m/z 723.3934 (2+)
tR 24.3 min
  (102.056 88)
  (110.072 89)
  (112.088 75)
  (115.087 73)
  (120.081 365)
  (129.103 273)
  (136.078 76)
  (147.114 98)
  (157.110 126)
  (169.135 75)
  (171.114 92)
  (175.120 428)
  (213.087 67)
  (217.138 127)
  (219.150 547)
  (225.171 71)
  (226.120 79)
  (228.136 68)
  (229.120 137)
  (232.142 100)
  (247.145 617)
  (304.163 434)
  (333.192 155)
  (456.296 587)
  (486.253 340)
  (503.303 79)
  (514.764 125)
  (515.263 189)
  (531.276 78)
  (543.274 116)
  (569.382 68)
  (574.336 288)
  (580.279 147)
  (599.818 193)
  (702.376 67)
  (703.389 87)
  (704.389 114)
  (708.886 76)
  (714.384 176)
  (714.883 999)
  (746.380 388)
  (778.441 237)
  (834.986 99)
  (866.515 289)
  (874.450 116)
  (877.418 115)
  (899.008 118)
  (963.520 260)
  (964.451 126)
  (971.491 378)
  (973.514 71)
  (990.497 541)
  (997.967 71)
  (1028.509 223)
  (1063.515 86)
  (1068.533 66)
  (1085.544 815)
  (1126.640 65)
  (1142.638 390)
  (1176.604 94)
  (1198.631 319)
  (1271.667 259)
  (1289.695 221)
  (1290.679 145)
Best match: RLLVSPAEFEER [secure]
Calculated monoisotopic mass: 1444.7674 Da | Error: +3.3 ppm | Share of listed intensity explained: 33% | Order not fixed by the main ion series: P6-E8, F9-E10
What each peak is: prec-NH3++ (714.883) | y2 (304.163) | y1 (175.120) | b10 (1142.638) | imm. F (120.081) | b8 (866.515) | b11 (1271.667) | y11 (1289.695) | prec-H2O++ (714.384) | y4 (580.279) | y1-H2O (157.110) | y8 (964.451) | y7 (877.418) | y10 (1176.604) | imm. E (102.056) | y9 (1063.515) | imm. R-NH3 (112.088) | b5 (569.382)

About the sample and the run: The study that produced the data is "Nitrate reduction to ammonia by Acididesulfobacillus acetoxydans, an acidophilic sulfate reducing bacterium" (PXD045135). Species of origin: Acididesulfobacillus acetoxydans. Recorded for this sample: strain: DSM 29876; material: cells; medium: anoxic basal medium with glycerol and yeast extract; time: mid-exponential phase; treatment: nitrate as electron acceptor (20 mM nitrate). Proteins were digested with trypsin. Fragmentation by HCD; spectra measured on Orbitrap Exploris 480.